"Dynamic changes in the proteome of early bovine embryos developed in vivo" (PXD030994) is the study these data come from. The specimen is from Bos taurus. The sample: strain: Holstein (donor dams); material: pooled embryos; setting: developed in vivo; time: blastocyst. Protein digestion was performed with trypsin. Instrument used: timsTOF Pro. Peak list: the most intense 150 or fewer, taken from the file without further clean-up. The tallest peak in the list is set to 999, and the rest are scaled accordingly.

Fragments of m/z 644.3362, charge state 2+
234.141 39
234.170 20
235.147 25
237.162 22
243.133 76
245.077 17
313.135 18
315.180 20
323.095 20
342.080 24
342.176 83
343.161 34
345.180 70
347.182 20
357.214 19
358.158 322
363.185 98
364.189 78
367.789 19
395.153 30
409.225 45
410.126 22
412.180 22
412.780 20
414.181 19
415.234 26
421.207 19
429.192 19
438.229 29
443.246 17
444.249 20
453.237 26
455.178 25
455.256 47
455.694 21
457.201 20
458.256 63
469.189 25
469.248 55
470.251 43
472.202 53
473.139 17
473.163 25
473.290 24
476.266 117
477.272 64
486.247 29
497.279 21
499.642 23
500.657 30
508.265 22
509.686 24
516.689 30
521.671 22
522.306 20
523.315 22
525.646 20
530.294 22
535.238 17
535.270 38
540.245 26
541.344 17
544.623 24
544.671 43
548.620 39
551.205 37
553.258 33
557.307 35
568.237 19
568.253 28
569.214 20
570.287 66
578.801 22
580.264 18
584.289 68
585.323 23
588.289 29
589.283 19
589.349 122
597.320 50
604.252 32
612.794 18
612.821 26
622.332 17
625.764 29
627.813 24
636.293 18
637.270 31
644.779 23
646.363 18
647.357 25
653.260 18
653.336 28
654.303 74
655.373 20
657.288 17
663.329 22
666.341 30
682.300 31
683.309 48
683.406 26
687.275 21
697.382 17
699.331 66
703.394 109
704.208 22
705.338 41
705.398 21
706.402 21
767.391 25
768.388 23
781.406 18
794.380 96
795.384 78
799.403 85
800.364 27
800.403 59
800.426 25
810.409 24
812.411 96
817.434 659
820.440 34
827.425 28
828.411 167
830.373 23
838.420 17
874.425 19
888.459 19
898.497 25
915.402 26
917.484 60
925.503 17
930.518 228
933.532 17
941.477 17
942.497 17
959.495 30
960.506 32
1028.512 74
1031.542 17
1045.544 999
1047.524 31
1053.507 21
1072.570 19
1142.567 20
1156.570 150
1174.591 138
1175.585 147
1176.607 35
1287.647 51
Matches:
1. LEDINNILESK 0.99
PTMs: none
Calculated mass: 1286.6718 Da
Mass error: -10.8 ppm
Matched intensity: 54%
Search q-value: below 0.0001
Measured neutral mass: 1286.658 Da
Peak annotations:
y_2 234.141
y_3 363.185
y_4 476.266
y_5 589.349
y_6 703.394
y_7 817.434
y_7²⁺ 409.225
y_8 930.518
y_9 1045.544
y_10 1174.591
b_2 243.133
b_3 358.158
b_6 699.331
b_7 812.411
b_8 925.503
y_3-H2O 345.180
y_4-H2O 458.256
y_9-NH3 1028.512
y_10-H2O 1156.570
y_10-H2O²⁺ 578.801
b_4-H2O 453.237
b_5-NH3 568.253
b_6-NH3 682.300
int ED 245.077
int INN 342.176
int DIN 343.161
int ILES 443.246
int INNI 455.256
int DINN 457.201
int EDIN 472.202
y_4 M+1 477.272
y_10 M+1 1175.585